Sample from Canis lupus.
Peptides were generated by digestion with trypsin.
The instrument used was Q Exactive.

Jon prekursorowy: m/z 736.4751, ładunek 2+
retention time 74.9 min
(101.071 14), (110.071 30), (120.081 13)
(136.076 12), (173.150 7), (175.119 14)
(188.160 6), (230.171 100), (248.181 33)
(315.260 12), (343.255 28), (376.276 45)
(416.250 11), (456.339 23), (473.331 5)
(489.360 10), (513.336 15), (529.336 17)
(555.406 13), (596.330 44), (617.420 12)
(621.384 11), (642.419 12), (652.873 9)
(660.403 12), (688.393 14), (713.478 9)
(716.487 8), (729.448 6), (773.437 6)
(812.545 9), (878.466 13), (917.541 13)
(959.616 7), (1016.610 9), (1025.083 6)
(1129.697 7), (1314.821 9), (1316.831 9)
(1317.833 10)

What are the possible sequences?
#1 [TMT6plex]-LLVGTVFHK[TMT6plex] [near certain]

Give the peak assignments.
  230.171 cleaved tag
  376.276 y1
  110.071 H immonium
  343.255 b1
  456.339 b2
  513.336 y2
  917.541 y6
  555.406 b3
  120.081 F immonium
  315.260 a1
  660.403 y3
  1016.610 y7
  812.545 b6
  713.478 b5
  959.616 b7
  1129.697 y8

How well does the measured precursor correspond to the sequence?
The error is +1.9 ppm, given a calculated m/z of 736.4737.

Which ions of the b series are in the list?
b1, b2, b3, b5, b6 and b7.